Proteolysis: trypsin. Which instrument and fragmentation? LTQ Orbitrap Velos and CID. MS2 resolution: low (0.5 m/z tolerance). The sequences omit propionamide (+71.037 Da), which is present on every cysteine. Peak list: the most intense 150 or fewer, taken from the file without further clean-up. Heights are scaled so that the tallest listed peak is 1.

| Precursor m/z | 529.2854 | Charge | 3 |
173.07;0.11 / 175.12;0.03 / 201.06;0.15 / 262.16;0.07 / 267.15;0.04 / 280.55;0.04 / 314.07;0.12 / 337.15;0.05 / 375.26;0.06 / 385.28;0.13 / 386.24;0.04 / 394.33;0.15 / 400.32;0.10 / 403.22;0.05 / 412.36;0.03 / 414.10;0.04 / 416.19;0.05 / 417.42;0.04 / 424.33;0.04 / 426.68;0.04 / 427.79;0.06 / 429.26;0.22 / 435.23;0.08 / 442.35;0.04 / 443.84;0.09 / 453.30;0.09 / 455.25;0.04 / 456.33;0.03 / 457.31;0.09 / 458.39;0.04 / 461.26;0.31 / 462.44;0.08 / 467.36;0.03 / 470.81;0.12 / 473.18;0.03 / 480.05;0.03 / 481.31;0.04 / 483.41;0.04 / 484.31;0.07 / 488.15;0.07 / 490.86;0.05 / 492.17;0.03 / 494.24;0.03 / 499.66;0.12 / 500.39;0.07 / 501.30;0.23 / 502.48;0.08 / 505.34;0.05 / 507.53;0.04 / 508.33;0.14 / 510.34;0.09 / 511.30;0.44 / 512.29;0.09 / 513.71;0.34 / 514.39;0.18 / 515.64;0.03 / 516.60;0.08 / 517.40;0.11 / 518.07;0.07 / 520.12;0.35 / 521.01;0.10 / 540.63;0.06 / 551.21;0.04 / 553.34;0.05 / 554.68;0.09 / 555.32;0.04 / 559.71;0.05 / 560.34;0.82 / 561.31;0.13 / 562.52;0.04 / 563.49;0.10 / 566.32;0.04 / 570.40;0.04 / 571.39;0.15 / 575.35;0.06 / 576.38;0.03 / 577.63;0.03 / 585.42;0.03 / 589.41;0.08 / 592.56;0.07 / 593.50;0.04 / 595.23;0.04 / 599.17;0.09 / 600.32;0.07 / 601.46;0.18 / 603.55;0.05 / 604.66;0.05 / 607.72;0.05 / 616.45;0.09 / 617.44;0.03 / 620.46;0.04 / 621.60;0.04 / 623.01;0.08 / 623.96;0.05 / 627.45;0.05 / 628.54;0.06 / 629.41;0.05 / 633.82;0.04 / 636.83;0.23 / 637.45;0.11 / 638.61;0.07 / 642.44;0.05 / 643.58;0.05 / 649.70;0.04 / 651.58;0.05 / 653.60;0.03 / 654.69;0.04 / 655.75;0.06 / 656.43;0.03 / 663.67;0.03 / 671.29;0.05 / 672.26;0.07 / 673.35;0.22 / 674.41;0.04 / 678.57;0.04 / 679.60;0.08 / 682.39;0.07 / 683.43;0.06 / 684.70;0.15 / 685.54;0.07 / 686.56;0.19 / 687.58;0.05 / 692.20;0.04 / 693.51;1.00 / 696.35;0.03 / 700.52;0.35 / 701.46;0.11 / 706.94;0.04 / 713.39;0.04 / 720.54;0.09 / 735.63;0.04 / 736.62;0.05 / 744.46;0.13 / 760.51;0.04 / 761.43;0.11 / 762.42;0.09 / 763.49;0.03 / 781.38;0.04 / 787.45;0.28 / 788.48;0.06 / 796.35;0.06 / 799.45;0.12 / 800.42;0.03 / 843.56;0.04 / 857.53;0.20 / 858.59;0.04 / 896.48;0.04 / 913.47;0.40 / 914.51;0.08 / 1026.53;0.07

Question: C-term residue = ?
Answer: Lysine, i.e. K.

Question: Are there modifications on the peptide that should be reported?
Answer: No, none to report.

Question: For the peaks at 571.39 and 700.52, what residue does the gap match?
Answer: The residue matching the gap of 129.13 is glutamate (E), residue mass 129.04.

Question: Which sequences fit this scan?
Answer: {"SLLAGEEVNIVNAEK": "confident, 99%"}

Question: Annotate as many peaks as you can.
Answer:
| m/z | ion |
|---|---|
| 693.51 | y13++ |
| 560.34 | y5 |
| 913.47 | b9 |
| 700.52 | b7 |
| 513.71 | b10++ |
| 461.26 | y4 |
| 787.45 | y7 |
| 636.83 | y12++ |
| 673.35 | y6 |
| 601.46 | y11++ |
| 571.39 | b6 |
| 201.06 | b2 |
| 394.33 | y7++ |
| 508.33 | y9++ |
| 561.31 | y5 isotope |
| 385.28 | b4 |
| 799.45 | b8 |
| 701.46 | b7 isotope |
| 173.07 | a2 |
| 563.49 | b11++ |
| 400.32 | b8++ |
| 720.54 | b14++ |
| 443.84 | y8++ |
| 457.31 | b9++ |
| 914.51 | b9 isotope |
| 462.44 | y4 isotope |
| 1026.53 | b10 |
| 788.48 | y7 isotope |
| 674.41 | y6 isotope |
| 442.35 | b5 |
| 386.24 | b4 isotope |
| 800.42 | b8 isotope |

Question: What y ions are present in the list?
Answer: y4, y5, y6, y7, y8, y9, y11, y12 and y13.

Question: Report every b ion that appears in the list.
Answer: b2, b4, b5, b6, b7, b8, b9, b10, b11 and b14.

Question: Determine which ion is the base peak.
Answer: At m/z 693.51: y13++, corresponding to the last 13 residues (LAGEEVNIVNAEK), charge 2+.

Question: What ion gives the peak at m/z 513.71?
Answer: That peak, m/z 513.71, is b10++: the first 10 residues (SLLAGEEVNI), charge 2+.